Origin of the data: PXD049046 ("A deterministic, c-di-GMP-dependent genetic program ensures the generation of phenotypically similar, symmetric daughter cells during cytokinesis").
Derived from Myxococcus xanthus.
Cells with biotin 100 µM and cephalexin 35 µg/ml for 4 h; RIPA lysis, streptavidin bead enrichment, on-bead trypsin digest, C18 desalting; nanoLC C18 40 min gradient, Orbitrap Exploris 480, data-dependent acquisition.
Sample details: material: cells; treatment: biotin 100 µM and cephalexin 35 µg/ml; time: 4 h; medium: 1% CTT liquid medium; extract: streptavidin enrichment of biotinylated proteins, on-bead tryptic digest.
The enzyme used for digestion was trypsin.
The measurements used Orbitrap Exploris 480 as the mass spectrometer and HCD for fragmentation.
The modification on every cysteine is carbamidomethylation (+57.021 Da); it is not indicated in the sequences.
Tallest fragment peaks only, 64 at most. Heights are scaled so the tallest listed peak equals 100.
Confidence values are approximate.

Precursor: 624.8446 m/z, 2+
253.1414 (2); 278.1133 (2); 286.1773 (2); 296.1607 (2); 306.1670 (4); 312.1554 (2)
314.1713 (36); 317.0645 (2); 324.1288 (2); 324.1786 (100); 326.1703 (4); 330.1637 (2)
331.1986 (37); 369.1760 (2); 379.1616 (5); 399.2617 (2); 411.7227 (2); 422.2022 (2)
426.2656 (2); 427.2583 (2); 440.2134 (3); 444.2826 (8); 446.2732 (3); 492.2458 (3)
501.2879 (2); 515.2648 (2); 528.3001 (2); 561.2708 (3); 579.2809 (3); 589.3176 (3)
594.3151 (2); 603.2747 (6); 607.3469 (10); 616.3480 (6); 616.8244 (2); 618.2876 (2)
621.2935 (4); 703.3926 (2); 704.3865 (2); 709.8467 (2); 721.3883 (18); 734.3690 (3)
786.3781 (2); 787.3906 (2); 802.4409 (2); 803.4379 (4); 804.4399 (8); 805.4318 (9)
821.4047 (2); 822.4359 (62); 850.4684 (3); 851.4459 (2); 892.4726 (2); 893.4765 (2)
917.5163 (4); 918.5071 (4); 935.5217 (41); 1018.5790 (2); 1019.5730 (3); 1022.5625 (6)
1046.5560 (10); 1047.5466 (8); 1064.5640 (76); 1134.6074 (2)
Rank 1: AIEITNYLSPK (99%)
Matched intensity: 60%
Bond coverage: 7 of 10
Residues whose order the peaks leave open: A1-I2, S9-K11
Peak identities:
253.1414 (2) [none]; 278.1133 (2) [int(NY)]; 286.1773 (2) [a3]; 296.1607 (2) [b3-H2O]; 306.1670 (4) [none]; 312.1554 (2) [none]
314.1713 (36) [b3]; 317.0645 (2) [none]; 324.1288 (2) [none]; 324.1786 (100) [none]; 326.1703 (4) [none]; 330.1637 (2) [none]
331.1986 (37) [y3]; 369.1760 (2) [none]; 379.1616 (5) [int(TNY)]; 399.2617 (2) [a4]; 411.7227 (2) [y7^2+]; 422.2022 (2) [none]
426.2656 (2) [none]; 427.2583 (2) [b4]; 440.2134 (3) [none]; 444.2826 (8) [y4]; 446.2732 (3) [none]; 492.2458 (3) [int(ITNY)]
501.2879 (2) [none]; 515.2648 (2) [none]; 528.3001 (2) [b5]; 561.2708 (3) [none]; 579.2809 (3) [none]; 589.3176 (3) [none]
594.3151 (2) [none]; 603.2747 (6) [none]; 607.3469 (10) [y5]; 616.3480 (6) [none]; 616.8244 (2) [none]; 618.2876 (2) [none]
621.2935 (4) [none]; 703.3926 (2) [none]; 704.3865 (2) [none]; 709.8467 (2) [none]; 721.3883 (18) [y6]; 734.3690 (3) [none]
786.3781 (2) [none]; 787.3906 (2) [none]; 802.4409 (2) [none]; 803.4379 (4) [none]; 804.4399 (8) [none]; 805.4318 (9) [none]
821.4047 (2) [none]; 822.4359 (62) [y7]; 850.4684 (3) [none]; 851.4459 (2) [none]; 892.4726 (2) [none]; 893.4765 (2) [none]
917.5163 (4) [y8-H2O]; 918.5071 (4) [none]; 935.5217 (41) [y8]; 1018.5790 (2) [none]; 1019.5730 (3) [none]; 1022.5625 (6) [none]
1046.5560 (10) [y9-H2O]; 1047.5466 (8) [y9-NH3]; 1064.5640 (76) [y9]; 1134.6074 (2) [none]